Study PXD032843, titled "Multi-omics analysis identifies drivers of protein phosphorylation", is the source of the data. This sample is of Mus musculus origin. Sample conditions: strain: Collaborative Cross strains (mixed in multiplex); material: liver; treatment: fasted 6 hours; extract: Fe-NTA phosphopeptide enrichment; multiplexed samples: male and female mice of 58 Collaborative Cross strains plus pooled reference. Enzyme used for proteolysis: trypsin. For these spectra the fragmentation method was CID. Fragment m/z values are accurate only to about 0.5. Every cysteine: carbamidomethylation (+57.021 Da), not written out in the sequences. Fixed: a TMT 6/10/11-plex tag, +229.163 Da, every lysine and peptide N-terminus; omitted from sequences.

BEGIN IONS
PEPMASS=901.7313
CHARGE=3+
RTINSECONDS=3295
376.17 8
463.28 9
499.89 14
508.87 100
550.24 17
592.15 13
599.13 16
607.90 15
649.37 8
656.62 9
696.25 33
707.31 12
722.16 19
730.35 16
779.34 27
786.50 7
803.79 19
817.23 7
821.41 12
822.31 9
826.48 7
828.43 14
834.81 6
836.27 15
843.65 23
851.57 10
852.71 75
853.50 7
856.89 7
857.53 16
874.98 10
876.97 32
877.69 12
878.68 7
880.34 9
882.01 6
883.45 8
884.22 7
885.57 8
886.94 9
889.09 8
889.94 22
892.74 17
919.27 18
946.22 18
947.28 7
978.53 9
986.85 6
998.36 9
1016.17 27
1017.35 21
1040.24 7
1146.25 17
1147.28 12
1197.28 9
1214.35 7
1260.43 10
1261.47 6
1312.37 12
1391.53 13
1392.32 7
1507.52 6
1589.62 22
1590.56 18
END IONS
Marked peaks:
  376.17 y1
  463.28 y2
  508.87 y7++
  550.24 y8-H3PO4++
  592.15 y3
  599.13 b4-H2O or y8++
  607.90 y9-H3PO4++
  656.62 y9++
  696.25 b11++
  707.31 y4
  722.16 y10++
  730.35 b5 or y11-H3PO4++
  779.34 y11++
  817.23 b6
  834.81 y12-H2O++
  843.65 y12++ or b14-H3PO4++
  892.74 b14++ or b15-H3PO4++
  919.27 y6
  946.22 b7
  947.28 b7 isotope
  998.36 y7-H2O
  1016.17 y7
  1146.25 b9
  1147.28 b9 isotope
  1197.28 y8
  1214.35 y9-H3PO4
  1260.43 b10
  1261.47 b10 isotope
  1312.37 y9
  1391.53 b11
Peptide call: GNSELSEAENMDT(ph)PPDDESK, near certain, 99%
Modified residues: phosphorylation on T13 | Error: +1.8 ppm | Cleavages seen: 12 of 19 | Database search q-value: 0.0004 | From protein: Interleukin enhancer-binding factor 3 (Ilf3, Q9Z1X4) | Protein positions: 55-74 | Species: Mus musculus